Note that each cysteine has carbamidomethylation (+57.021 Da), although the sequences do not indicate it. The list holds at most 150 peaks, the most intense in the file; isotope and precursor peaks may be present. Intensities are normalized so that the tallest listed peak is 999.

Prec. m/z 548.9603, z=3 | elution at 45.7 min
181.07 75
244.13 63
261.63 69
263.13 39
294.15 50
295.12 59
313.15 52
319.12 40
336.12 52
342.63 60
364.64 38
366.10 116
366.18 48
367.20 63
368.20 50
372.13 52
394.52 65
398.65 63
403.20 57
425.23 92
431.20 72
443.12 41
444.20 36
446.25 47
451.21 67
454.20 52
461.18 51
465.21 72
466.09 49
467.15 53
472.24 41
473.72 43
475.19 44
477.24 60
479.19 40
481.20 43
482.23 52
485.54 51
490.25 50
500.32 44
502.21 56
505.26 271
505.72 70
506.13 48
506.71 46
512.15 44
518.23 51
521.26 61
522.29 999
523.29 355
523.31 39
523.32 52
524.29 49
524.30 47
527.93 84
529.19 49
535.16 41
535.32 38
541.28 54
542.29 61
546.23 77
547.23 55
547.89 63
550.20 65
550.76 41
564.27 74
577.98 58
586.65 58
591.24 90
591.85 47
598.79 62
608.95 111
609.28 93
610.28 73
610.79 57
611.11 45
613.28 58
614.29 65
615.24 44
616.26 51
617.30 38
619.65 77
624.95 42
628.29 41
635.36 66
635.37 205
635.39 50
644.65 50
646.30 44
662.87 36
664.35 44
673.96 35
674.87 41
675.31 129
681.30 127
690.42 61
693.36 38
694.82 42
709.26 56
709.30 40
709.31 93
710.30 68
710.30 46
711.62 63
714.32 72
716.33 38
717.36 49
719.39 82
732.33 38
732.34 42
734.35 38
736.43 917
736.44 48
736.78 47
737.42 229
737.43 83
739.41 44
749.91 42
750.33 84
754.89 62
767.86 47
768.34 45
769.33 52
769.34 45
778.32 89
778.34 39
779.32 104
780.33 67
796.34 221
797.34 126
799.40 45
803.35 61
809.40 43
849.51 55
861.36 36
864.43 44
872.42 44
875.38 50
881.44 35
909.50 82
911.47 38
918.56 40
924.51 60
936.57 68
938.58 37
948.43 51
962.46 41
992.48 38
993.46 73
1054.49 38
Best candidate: M[+15.9949]GLIDYSITLPIHR (very high, 99%)
Calculated mass: 1643.8705 Da | Mass error: -6.9 ppm | Bonds covered: 8 of 13 | Protein match: ATP synthase subunit beta, chloroplastic (atpB, P31476) | Residues: 110-123 | Measured neutral mass: 1643.859 Da | Order taken from the database: M1-I4, I12-R14
Annotated peaks:
522.29	y(4)
736.43	y(6)
523.29	y(4) iso1
505.26	y(4)-17
796.34	b(7)
635.37	y(5)
681.30	a(6)
797.34	b(7) iso1
709.31	b(6)
425.23	y(3)
778.32	b(7)-18
719.39	y(6)-17
909.50	b(8)
546.23	b(5)
431.20	b(4)
936.57	y(8)
849.51	y(7)

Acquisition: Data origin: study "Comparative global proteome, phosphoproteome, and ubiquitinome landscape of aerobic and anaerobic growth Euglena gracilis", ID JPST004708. The specimen is from Euglena gracilis. Conditions of this sample: strain: NIES-48; material: cells; treatment: anaerobic (sealed, dark, no shaking, 2 days); medium: nitrogen-free modified Cramer-Myers medium pH 3.5; extract: K-epsilon-GG ubiquitin remnant peptide enrichment; method: timsTOF HT, 60 min gradient, DDA. For digestion, trypsin was used. MS2 resolution: low (0.5 m/z tolerance).